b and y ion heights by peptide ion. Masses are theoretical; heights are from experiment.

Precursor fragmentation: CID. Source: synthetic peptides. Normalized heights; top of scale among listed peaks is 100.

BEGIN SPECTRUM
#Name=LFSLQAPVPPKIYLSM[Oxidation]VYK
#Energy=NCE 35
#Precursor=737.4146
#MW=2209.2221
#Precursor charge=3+
Product m/z|Abundance|ion
975.542|100|y(17)^2
811.455|34|y(14)^2
775.936|33|y(13)^2
875.484|32|y(15)^2
677.876|22|y(11)^2
932.026|12|y(16)^2
856.493|8|b(8)
1049.076|6|y(18)^2
660.372|5|b(6)
261.160|4|b(2)
589.334|4|b(5)
348.192|3|b(3)
643.312|3|y(5)
919.459|3|y(7)
1032.543|3|y(8)
1050.598|3|b(10)
589.850|2|b(11)^2
646.392|2|b(12)^2
756.396|2|y(6)
461.276|1|b(4)
629.349|1|y(10)^2
727.924|1|b(13)^2
757.424|1|b(7)
END SPECTRUM

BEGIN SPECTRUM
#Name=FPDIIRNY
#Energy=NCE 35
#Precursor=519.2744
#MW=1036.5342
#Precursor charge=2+
Product m/z|Abundance|ion
445.740|100|y(7)^2
793.420|36|y(6)
565.309|29|y(4)
678.393|14|y(5)
452.225|12|y(3)
890.473|10|y(7)
360.155|9|b(3)
473.239|8|b(4)
245.128|7|b(2)
428.737|6|b(7)^2
586.324|3|b(5)
742.425|3|b(6)
296.124|2|y(2)
856.468|2|b(7)
182.081|1|y(1)
END SPECTRUM

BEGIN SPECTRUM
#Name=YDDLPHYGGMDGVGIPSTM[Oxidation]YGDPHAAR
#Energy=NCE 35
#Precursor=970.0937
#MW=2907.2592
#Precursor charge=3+
Product m/z|Abundance|ion
1318.584|100|y(12)
551.305|68|y(5)
659.796|60|y(12)^2
1590.689|50|b(15)
1201.536|29|y(23)^2
1179.488|27|b(22)^2
739.306|26|b(14)^2
886.417|23|y(8)
795.848|20|b(15)^2
961.405|17|b(8)
744.849|16|y(14)^2
938.415|16|b(18)^2
723.353|14|y(7)
945.927|12|y(18)^2
1084.480|12|y(21)^2
1367.581|12|b(26)^2
1477.605|12|b(14)
1264.494|11|b(11)
716.338|9|y(13)^2
822.894|9|y(16)^2
1033.452|9|y(9)
1296.544|9|b(24)^2
1420.584|9|b(13)
904.384|8|b(7)
1002.949|8|y(20)^2
1134.500|8|y(10)
394.124|7|b(3)
1011.932|7|b(19)^2
567.753|6|y(10)^2
661.261|6|b(12)^2
794.383|6|y(15)^2
1093.464|6|b(20)^2
1221.532|6|y(11)
1321.515|6|b(12)
666.332|5|y(6)
1315.592|5|y(25)^2
1153.010|4|y(22)^2
1332.062|4|b(25)^2
507.209|3|b(4)
509.717|3|b(9)^2
611.269|3|y(11)^2
710.796|3|b(13)^2
741.320|3|b(6)
844.375|3|b(16)^2
880.407|3|y(17)^2
887.891|3|b(17)^2
1018.427|3|b(9)
1149.467|3|b(10)
1258.078|3|y(24)^2
1431.669|3|y(13)
1488.690|3|y(14)
317.193|2|y(3)
452.695|2|b(7)^2
454.252|2|y(4)
481.206|2|b(8)^2
575.237|2|b(10)^2
632.751|2|b(11)^2
443.712|1|y(8)^2
517.230|1|y(9)^2
604.261|1|b(5)
1121.975|1|b(21)^2
1373.105|1|y(26)^2
END SPECTRUM

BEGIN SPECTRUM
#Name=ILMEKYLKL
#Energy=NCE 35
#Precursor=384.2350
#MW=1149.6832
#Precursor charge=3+
Product m/z|Abundance|ion
462.765|100|y(7)^2
519.307|31|y(8)^2
227.175|10|b(2)
397.245|3|y(6)^2
268.676|2|y(4)^2
510.302|1|b(8)^2
536.344|1|y(4)
END SPECTRUM

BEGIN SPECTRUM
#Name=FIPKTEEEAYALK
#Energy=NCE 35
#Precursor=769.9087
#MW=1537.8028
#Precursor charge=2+
Product m/z|Abundance|ion
639.832|100|y(11)^2
1053.510|13|y(9)
1278.658|9|y(11)
1279.620|7|b(11)
952.462|3|y(8)
591.306|2|y(10)^2
694.377|2|y(6)
823.420|2|y(7)
565.334|1|y(5)
END SPECTRUM

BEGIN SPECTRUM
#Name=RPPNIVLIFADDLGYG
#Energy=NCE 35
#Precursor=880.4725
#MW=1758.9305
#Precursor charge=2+
Product m/z|Abundance|ion
842.956|100|b(15)^2
857.368|85|y(8)
903.577|81|b(8)
710.299|36|y(7)
1050.646|32|b(9)
732.914|28|b(13)^2
1121.683|26|b(10)
761.425|24|b(14)^2
677.409|20|b(6)
1083.536|15|y(10)
676.372|14|b(12)^2
790.493|14|b(7)
970.452|13|y(9)
639.262|12|y(6)
1351.737|8|b(12)
409.208|7|y(4)
1236.710|7|b(11)
1464.821|7|b(13)
578.341|4|b(5)
618.859|4|b(11)^2
1521.842|4|b(14)
452.292|3|b(8)^2
1182.604|3|y(11)
1506.784|3|y(14)
296.124|2|y(3)
465.257|2|b(4)
525.827|2|b(9)^2
1295.688|2|y(12)
524.235|1|y(5)
561.345|1|b(10)^2
END SPECTRUM

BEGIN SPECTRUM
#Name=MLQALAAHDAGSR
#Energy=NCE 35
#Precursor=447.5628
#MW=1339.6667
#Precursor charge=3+
Product m/z|Abundance|ion
548.778|100|y(11)^2
484.749|65|y(10)^2
540.269|51|b(11)^2
605.320|32|y(12)^2
245.132|19|b(2)
392.688|19|y(8)^2
373.190|9|b(3)
357.170|6|y(7)^2
321.651|4|y(6)^2
390.210|4|y(4)
505.237|4|y(5)
557.312|3|b(5)
319.172|2|y(3)
418.726|2|b(8)^2
511.758|2|b(10)^2
642.295|2|y(6)
713.333|2|y(7)
784.370|2|y(8)
476.239|1|b(9)^2
628.349|1|b(6)
END SPECTRUM

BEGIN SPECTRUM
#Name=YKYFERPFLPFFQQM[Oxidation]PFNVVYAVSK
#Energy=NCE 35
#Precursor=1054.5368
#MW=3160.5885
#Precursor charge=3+
Product m/z|Abundance|ion
1026.562|100|y(9)
1123.615|87|y(10)
959.482|63|y(16)^2
1244.646|48|b(9)
946.480|43|b(14)^2
1019.998|41|b(15)^2
1435.722|35|y(23)^2
882.451|27|b(13)^2
887.441|24|b(6)
1270.650|24|y(11)
1379.680|23|b(21)^2
1464.733|22|b(23)^2
879.493|20|y(8)
1216.135|20|y(20)^2
818.422|15|b(12)^2
1398.709|15|y(12)
1131.562|14|b(8)
1248.614|14|b(19)^2
1635.836|14|b(12)
567.314|13|y(5)
731.340|13|b(5)
837.421|13|y(14)^2
910.956|13|y(15)^2
1142.058|13|b(17)^2
1280.656|13|y(21)^2
1298.148|11|b(20)^2
1415.198|11|b(22)^2
763.887|10|y(13)^2
1016.024|10|y(17)^2
1354.191|10|y(22)^2
1508.249|10|b(24)^2
562.311|9|y(10)^2
666.382|9|y(6)
765.451|9|y(7)
1138.085|9|y(19)^2
1199.080|9|b(18)^2
671.353|8|b(10)^2
1488.767|8|b(11)
622.827|6|b(9)^2
699.858|6|y(12)^2
744.887|6|b(11)^2
984.494|6|b(7)
1068.524|6|b(16)^2
1089.558|6|y(18)^2
1526.767|6|y(13)
404.250|5|y(4)
602.297|5|b(4)
455.229|4|b(3)
566.285|4|b(8)^2
635.829|4|y(11)^2
383.229|3|y(7)^2
444.224|3|b(6)^2
513.785|3|y(9)^2
1499.770|3|y(24)^2
1673.836|3|y(14)
1763.894|3|b(13)
1820.904|3|y(15)
1891.953|3|b(14)
440.250|1|y(8)^2
1341.699|1|b(10)
END SPECTRUM

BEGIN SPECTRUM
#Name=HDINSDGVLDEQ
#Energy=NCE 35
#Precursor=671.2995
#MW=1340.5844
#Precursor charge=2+
Product m/z|Abundance|ion
838.369|100|b(8)
951.453|68|b(9)
504.230|65|y(4)
1195.523|46|b(11)
1066.480|32|b(10)
598.265|23|b(11)^2
391.146|19|y(3)
682.279|17|b(6)
660.320|8|y(6)
533.744|7|b(10)^2
276.119|6|y(2)
567.252|5|b(5)
603.298|5|y(5)
739.301|5|b(7)
775.347|5|y(7)
862.379|4|y(8)
480.220|3|b(4)
476.230|1|b(9)^2
END SPECTRUM